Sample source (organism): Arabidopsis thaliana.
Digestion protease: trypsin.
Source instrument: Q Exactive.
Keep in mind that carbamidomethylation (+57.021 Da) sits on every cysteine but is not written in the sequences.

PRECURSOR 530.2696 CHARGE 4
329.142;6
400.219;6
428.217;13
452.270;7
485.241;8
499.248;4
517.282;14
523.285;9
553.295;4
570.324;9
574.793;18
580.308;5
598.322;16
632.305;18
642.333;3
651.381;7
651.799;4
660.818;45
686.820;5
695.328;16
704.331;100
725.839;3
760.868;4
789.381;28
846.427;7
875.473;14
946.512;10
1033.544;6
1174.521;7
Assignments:
704.331: y14++
660.818: y13++
789.381: y16++
632.305: y12++
574.793: y11++
598.322: b7
695.328: y14-H2O++
517.282: y10++
875.473: y8
428.217: b5
946.512: y9
570.324: a7
523.285: y5
651.381: y6
1033.544: y10
329.142: b4
400.219: a5
580.308: b7-H2O
651.799: y13-H2O++
760.868: y15++
Top hit: AGAEVIGISGDDSASHKAFASK (0.99)
Modifications: none | Molecular formula: C90H144N26O33 | Theoretical neutral mass: 2117.0389 Da | Precursor error: +4.9 ppm | Intensity explained: 88% | Backbone bonds with an ion: 13 of 21 | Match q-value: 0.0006